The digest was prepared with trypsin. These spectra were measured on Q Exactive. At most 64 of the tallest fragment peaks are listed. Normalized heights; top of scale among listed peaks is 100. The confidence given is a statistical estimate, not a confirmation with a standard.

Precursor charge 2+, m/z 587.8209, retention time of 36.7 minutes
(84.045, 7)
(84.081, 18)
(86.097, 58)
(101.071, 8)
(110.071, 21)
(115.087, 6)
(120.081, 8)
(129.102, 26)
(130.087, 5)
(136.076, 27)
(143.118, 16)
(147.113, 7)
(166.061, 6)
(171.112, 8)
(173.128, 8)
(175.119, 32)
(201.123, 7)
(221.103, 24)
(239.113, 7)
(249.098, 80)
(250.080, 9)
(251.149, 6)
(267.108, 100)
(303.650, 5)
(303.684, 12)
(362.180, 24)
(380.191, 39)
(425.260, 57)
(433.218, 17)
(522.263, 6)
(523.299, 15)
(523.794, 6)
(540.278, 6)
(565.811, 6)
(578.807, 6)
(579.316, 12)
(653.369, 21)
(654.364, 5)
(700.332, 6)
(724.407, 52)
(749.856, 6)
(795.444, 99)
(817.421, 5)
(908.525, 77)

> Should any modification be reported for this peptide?
No, there is none to report.

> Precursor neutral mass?
1173.627 Da [(m/z − 1.00728) × 2].

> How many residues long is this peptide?
Number of residues: 10.

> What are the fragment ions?
175.119 -> y1; 425.260 -> y3; 653.369 -> y5; 724.407 -> y6; 795.444 -> y7; 908.525 -> y8; 523.299 -> y9^2+; 267.108 -> b2; 380.191 -> b3; 522.263 -> b5; 249.098 -> b2-H2O; 362.180 -> b3-H2O; 433.218 -> b4-H2O; 239.113 -> a2; 578.807 -> p-H2O^2+; 251.149 -> internal HL; 84.045 -> Imm-E-H2O; 86.097 -> Imm-L/I; 110.071 -> Imm-H

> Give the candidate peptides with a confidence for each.
1) EHLAALDHLR, 99%